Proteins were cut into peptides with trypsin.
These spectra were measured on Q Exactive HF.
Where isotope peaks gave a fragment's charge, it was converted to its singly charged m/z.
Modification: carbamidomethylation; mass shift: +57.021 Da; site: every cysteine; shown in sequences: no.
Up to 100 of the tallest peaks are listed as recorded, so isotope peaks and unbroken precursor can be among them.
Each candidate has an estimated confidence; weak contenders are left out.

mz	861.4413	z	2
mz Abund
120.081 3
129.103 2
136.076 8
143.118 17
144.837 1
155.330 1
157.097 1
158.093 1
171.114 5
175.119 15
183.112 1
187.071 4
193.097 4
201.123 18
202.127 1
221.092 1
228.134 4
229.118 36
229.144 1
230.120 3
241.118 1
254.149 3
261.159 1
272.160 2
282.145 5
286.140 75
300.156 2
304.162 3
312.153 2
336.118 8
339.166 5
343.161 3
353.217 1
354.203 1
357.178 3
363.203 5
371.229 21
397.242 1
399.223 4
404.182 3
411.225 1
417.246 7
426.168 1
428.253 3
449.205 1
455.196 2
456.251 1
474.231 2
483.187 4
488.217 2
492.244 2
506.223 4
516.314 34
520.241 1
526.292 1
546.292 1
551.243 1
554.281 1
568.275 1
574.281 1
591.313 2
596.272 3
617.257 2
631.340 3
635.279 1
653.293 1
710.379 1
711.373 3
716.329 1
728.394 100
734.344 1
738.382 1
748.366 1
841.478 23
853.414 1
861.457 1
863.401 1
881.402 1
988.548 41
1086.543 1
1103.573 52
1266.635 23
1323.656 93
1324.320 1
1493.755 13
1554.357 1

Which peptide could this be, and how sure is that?
VEGIGYDFIPDVLER, firm, 99%

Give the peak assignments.
728.394 y6
1323.656 y11
286.140 b3
1103.573 y9
988.548 y8
229.118 b2
516.314 y4
1266.635 y10
841.478 y7
371.229 a4
201.123 a2
143.118 internal GI-CO
175.119 y1
1493.755 y13
336.118 internal GYD
136.076 imm Y
417.246 y3
171.114 internal GI
282.145 internal EGI-H2O
399.223 b4
193.097 internal GY-CO
228.134 internal GIG
483.187 internal GYDF
187.071 internal EG
304.162 y2
120.081 imm F
357.178 internal EGIG
230.120 b2 isotope
711.373 y6-NH3
631.340 y5
312.153 internal PDV
300.156 internal EGI
881.402 b8
449.205 internal IGYD
738.382 y13-H2O^2+
554.281 internal PDVLE
261.159 internal FI
221.092 internal GY
426.168 internal YDF
853.414 a8
710.379 y6-H2O
1086.543 y9-NH3
716.329 b7-H2O
863.401 b8-H2O
202.127 a2 isotope
158.093 y1-NH3

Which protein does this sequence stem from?
Cystathionine beta-synthase (BJF96_g3235, A0A444RSI8), residues 243 to 257.

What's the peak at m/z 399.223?
That peak, m/z 399.223, is b4: the first 4 residues (VEGI), charge 1+.

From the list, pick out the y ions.
y1, y2, y3, y4, y5, y6, y7, y8, y9, y10, y11 and y13.

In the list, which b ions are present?
b2, b3, b4 and b8.